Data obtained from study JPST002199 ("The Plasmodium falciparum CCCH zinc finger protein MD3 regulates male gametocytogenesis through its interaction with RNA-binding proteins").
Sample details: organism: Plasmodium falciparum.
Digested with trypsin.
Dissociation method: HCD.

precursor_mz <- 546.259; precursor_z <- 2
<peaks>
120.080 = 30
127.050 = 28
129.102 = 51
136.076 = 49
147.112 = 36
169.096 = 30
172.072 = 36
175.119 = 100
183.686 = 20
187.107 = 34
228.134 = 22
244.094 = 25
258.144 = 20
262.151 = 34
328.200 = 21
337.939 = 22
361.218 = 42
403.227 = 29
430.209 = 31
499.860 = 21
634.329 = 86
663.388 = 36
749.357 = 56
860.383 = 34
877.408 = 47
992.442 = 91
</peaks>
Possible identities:
- VDQDSWVSR (secure, 99%)
Matched intensity: 56%
Backbone bonds with an ion: 7 of 8
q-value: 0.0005
Neutral mass: 1090.503 Da
Order not fixed by the main ion series: S5-W6
Matched peaks: 175.119 (y1), 187.107 (a2), 244.094 (int. DQ), 262.151 (y2), 361.218 (y3), 430.209 (y7-H2O++), 634.329 (y5), 749.357 (y6), 860.383 (y7-NH3), 877.408 (y7), 992.442 (y8)